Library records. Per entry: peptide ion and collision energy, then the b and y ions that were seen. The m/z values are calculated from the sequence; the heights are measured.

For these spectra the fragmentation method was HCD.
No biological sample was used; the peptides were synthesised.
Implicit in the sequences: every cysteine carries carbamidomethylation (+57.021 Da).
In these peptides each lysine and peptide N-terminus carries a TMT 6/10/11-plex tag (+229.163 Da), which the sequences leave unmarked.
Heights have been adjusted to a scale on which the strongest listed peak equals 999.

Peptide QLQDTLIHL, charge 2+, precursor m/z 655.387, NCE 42
269.161 999 y2
358.229 490 b1
382.245 40 y3
471.313 360 b2
599.371 260 b3
714.398 939 b4
815.446 969 b5
928.530 490 b6
1041.614 100 b7

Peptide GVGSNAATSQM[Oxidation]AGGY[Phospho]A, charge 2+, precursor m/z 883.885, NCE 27
333.085 160 y2
386.260 90 b2
390.106 480 y3
447.128 999 y4
518.165 649 y5
644.357 140 b5
665.200 330 y6
715.394 280 b6
786.431 769 b7
793.259 120 y7
880.291 120 y8
887.478 569 b8
974.510 300 b9
981.338 90 y9
1102.569 490 b10
1249.604 519 b11
1320.641 709 b12
1377.663 220 b13

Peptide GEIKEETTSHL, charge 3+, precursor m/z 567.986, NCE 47
132.102 130 y1
269.161 649 y2
287.192 140 b1
356.193 80 y3
416.234 749 b2
443.792 669 b4^2
508.313 719 b5^2
529.318 330 b3
572.834 999 b6^2
623.358 460 b7^2
673.882 220 b8^2
708.383 120 y10^2
717.398 110 b9^2

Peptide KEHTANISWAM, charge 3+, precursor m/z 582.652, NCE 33
150.058 473 y1
221.095 301 y2
294.218 32 b1^2
358.739 21 b2^2
407.175 32 y3
427.268 75 b3^2
477.792 118 b4^2
513.311 183 b5^2
570.332 999 b6^2
587.428 21 b1
626.874 559 b7^2
670.390 806 b8^2
716.471 21 b2
763.430 86 b9^2
798.949 43 b10^2
853.530 11 b3

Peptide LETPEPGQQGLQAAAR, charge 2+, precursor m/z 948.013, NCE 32
175.119 190 y1
246.156 40 y2
317.193 50 y3
343.254 440 b1
388.230 80 y4
472.297 889 b2
516.289 60 y5
548.797 120 y11^2
573.345 869 b3
629.373 20 y6
661.844 30 y13^2
670.397 20 b4
686.394 110 y7
712.368 40 y14^2
799.440 779 b5
814.453 80 y8
896.493 20 b6
942.512 40 y9
953.514 50 b7
999.533 50 y10
1081.573 100 b8
1096.586 969 y11
1209.631 80 b9
1225.628 70 y12
1266.653 40 b10
1322.681 999 y13
1379.737 110 b11
1423.729 350 y14
1507.795 40 b12
1552.771 290 y15
1578.833 20 b13
1649.870 30 b14
1720.907 70 b15

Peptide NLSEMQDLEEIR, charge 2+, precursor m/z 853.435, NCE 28
175.119 370 y1
288.203 839 y2
344.213 410 b1
417.246 270 y3
457.297 340 b2
544.329 180 b3
546.288 40 y4
659.372 999 y5
673.372 310 b4
774.399 80 y6
804.412 170 b5
902.458 70 y7
932.471 110 b6
1033.498 160 y8
1047.498 779 b7
1160.582 90 b8
1162.541 110 y9
1249.573 280 y10
1289.625 180 b9
1362.657 160 y11
1418.667 390 b10
1531.751 100 b11

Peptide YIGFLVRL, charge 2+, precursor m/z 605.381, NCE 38
132.102 77 y1
288.203 115 y2
387.271 77 y3
393.234 577 b1
500.355 38 y4
506.318 269 b2
539.834 269 b7^2
563.339 423 b3
647.424 38 y5
704.445 384 y6
710.407 999 b4
817.529 346 y7
823.492 768 b5
922.560 269 b6

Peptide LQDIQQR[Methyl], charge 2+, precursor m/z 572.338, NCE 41
189.135 999 y1
317.193 60 y2
343.254 200 b1
445.252 50 y3
471.313 140 b2
558.336 360 y4
586.340 889 b3
673.363 90 y5
699.424 230 b4
801.421 110 y6
827.482 120 b5
955.541 40 b6

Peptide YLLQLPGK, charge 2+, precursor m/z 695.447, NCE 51
376.276 180 y1
393.234 999 b1
433.297 120 y2
506.318 589 b2
530.350 320 y3
619.402 210 b3
643.434 30 y4
747.460 60 b4